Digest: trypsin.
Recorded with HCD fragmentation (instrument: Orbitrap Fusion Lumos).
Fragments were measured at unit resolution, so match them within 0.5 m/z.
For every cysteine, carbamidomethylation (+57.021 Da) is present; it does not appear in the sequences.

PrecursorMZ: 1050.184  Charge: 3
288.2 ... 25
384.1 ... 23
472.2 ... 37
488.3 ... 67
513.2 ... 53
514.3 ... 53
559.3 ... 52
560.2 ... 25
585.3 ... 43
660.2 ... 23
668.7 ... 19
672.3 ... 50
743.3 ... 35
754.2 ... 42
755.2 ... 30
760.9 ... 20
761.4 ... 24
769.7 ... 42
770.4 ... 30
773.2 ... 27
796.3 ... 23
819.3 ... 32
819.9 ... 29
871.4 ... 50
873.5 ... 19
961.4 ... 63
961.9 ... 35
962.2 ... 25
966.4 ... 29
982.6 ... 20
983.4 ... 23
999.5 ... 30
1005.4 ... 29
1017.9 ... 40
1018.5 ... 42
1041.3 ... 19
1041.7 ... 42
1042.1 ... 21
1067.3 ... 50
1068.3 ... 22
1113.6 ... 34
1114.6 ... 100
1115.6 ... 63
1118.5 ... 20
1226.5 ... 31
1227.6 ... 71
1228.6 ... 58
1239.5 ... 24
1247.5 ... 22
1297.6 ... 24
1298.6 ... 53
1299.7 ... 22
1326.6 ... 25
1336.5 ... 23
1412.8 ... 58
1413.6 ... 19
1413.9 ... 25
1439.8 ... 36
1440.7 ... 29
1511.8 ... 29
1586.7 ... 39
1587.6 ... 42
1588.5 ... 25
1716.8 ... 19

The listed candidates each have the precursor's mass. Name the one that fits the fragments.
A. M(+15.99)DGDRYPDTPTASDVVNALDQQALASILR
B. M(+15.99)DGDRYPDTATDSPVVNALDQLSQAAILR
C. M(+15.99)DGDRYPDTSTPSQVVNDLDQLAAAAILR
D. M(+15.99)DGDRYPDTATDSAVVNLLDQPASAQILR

Candidate A. Counting the matched b and y ions gives 23 for A, 18 for B, 7 for C and 9 for D.

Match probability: 0.99
Ions assigned:
m/z 288.2: y2
m/z 488.3: y4
m/z 559.3: y5
m/z 672.3: y6
m/z 743.3: y7
m/z 871.4: y8
m/z 999.5: y9
m/z 1114.6: y10
m/z 1227.6: y11
m/z 1298.6: y12
m/z 1412.8: y13
m/z 1511.8: y14
m/z 1041.7: y20^2+
m/z 754.2: b6
m/z 966.4: b8
m/z 1067.3: b9
m/z 1336.5: b12
m/z 668.7: b12^2+
m/z 769.7: b14^2+
m/z 819.3: b15^2+
m/z 961.4: b18^2+
m/z 1017.9: b19^2+
m/z 1239.5: b23^2+
m/z 384.1: y3-17
m/z 982.6: y9-17
m/z 1247.5: b11-18
m/z 760.9: b14-18^2+
m/z 560.2: y5 isotope
m/z 1068.3: b9 isotope
m/z 1115.6: y10 isotope
m/z 1228.6: y11 isotope
m/z 1299.7: y12 isotope